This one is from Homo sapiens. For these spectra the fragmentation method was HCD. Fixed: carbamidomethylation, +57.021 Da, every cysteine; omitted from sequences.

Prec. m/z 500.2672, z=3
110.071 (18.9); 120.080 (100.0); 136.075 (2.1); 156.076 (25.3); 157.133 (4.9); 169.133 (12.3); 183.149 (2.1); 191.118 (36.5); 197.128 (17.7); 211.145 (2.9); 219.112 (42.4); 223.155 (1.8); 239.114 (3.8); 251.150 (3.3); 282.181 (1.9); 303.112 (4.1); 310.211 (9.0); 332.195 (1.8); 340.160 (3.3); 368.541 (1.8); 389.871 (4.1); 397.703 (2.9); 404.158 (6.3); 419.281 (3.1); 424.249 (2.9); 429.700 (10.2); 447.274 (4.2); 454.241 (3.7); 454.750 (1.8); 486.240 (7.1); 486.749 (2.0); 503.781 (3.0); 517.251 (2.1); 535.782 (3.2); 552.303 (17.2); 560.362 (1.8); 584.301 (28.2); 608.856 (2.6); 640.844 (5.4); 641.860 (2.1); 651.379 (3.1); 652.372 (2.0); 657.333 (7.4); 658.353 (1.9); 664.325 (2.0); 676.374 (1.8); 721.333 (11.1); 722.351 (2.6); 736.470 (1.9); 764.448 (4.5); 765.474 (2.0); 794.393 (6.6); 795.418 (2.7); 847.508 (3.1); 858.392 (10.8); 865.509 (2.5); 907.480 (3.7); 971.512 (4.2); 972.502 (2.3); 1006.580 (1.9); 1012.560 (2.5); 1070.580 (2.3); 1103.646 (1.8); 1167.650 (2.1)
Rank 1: FALPVLHGFITM(ox)H
Confidence: firm
PTMs: oxidation on M12 | Formula: C72H107N17O16S | Calculated monoisotopic mass: 1497.7802 Da | Error: -0.3 ppm | Matched intensity: 84% | Bonds covered: 8 of 12 | From protein: Phosphatidylinositol-3-phosphatase SAC1 (SACM1L, Q9NTJ5) | Protein positions: 185-197 | Species: Homo sapiens | Measured neutral mass: 1497.780 Da
Annotation: [(120.080, "imm(F)"), (219.112, "b2"), (191.118, "a2"), (584.301, "y10(2+)"), (156.076, "y1"), (110.071, "imm(H)"), (197.128, "int. PV"), (552.303, "y10-CH4SO(2+)"), (169.133, "int. PV-CO"), (721.333, "y6"), (858.392, "y7"), (429.700, "y7(2+)"), (310.211, "int. LPV"), (657.333, "y6-CH4SO"), (486.240, "y8(2+)"), (794.393, "y7-CH4SO"), (404.158, "y3"), (640.844, "y11(2+)"), (447.274, "int. PVLH"), (303.112, "y2"), (389.871, "y10(3+)"), (239.114, "y2-CH4SO"), (454.241, "y8-CH4SO(2+)"), (907.480, "y8-CH4SO"), (251.150, "int. LH"), (340.160, "y3-CH4SO"), (397.703, "y7-CH4SO(2+)"), (211.145, "int. LP"), (183.149, "int. LP-CO"), (282.181, "int. ALP"), (223.155, "int. LH-CO"), (332.195, "b3")]